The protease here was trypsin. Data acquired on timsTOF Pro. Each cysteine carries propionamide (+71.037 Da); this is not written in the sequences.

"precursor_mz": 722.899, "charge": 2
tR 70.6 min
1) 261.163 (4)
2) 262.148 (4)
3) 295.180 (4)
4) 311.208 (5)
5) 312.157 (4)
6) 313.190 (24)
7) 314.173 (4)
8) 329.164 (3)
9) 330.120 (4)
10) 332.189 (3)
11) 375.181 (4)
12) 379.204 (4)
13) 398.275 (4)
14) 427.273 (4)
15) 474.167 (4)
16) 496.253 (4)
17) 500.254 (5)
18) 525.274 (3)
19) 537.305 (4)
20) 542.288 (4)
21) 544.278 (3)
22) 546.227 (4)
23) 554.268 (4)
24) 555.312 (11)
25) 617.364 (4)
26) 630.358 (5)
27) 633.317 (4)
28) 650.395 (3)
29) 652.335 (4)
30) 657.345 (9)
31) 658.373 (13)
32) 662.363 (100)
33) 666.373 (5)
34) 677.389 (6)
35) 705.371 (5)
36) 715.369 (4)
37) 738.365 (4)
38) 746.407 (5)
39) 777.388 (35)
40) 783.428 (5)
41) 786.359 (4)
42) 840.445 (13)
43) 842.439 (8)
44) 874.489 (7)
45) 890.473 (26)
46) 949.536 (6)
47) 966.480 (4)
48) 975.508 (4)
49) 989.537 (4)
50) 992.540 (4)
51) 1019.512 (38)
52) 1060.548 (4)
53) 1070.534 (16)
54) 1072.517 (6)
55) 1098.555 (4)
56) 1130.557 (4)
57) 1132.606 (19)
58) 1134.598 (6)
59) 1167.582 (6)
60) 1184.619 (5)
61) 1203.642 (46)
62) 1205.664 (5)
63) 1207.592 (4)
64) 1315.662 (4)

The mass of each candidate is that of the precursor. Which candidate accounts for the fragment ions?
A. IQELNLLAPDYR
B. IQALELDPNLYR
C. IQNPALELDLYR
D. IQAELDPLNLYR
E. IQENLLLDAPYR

Candidate B: IQALELDPNLYR.

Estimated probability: 0.99
Interpreted peaks:
ion	m/z
b3-H2O+	295.180
b3+	313.190
int ALE	314.173
b5-H2O+	537.305
b5+	555.312
b6-H2O+	650.395
y11-H2O++	657.345
y5+	662.363
y6+	777.388
b7+	783.428
y7+	890.473
y8+	1019.512
y9+	1132.606
y10+	1203.642